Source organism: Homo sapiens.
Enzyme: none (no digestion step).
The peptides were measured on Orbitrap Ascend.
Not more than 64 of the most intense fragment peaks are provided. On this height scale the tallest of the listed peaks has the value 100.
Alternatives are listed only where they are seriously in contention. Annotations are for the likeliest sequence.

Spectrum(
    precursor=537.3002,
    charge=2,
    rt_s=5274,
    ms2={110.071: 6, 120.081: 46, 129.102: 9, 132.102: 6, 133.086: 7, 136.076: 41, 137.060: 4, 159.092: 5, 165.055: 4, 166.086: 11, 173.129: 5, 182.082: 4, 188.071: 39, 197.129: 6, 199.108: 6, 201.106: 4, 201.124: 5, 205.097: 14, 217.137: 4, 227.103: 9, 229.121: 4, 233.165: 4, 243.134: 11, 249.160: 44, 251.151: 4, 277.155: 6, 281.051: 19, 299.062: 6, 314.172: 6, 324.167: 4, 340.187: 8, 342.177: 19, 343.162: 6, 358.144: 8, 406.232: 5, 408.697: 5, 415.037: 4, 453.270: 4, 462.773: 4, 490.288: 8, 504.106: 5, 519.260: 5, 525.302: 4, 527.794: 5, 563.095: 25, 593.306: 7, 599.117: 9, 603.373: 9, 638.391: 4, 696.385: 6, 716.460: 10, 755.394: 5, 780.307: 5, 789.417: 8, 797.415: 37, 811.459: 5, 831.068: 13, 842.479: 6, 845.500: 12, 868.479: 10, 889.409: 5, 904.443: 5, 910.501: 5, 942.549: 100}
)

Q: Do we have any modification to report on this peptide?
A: Nope.

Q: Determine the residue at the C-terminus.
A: L/I, leucine or isoleucine.

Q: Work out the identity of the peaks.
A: y1 = 132.10, a2 = 201.11, y2-H2O = 243.13, int(PEI) = 340.19, b3 = 358.14, int(PEIL) = 453.27, y8-H2O++ = 462.77, y4 = 490.29, y5 = 603.37, y6 = 716.46, y7 = 845.50, y8 = 942.55

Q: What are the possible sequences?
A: MPEILKTEL (99%)

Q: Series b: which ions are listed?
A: b3.

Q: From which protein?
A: Sororin (CDCA5, Q96FF9), residues 222 to 230.

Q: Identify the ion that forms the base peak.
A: m/z 942.549 is assigned as y8, that is, the last 8 residues (PEILKTEL), charge 1+.

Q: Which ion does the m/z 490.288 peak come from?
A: At m/z 490.288 the ion is y4, which denotes the last 4 residues (KTEL), charge 1+.